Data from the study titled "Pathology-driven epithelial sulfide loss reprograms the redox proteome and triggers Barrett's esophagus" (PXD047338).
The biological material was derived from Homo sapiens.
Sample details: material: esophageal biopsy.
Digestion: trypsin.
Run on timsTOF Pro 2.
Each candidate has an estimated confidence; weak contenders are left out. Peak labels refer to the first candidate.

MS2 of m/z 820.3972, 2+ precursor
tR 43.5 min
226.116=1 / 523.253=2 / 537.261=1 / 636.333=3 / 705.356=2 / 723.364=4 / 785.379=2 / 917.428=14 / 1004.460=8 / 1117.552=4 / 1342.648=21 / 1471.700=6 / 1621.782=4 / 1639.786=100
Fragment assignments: 917.428 is y_9; 1004.460 is y_10; 1117.552 is y_11; 1342.648 is y_13; 1471.700 is y_14; 523.253 is b_5; 636.333 is b_6; 723.364 is b_7; 705.356 is b_7-H2O; 1639.786 is parent
Peptide matches:
- APEPQLSPGSDASEVR (confidence 0.90)
Modified residues: none
Formula: C68H110N20O27
Calculated monoisotopic mass: 1638.7849 Da
Error: -3.1 ppm
Explained intensity: 95%
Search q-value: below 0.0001
Protein match: Epidermal growth factor receptor kinase substrate 8-like protein 1 (EPS8L1, Q8TE68)
Protein positions: 625-640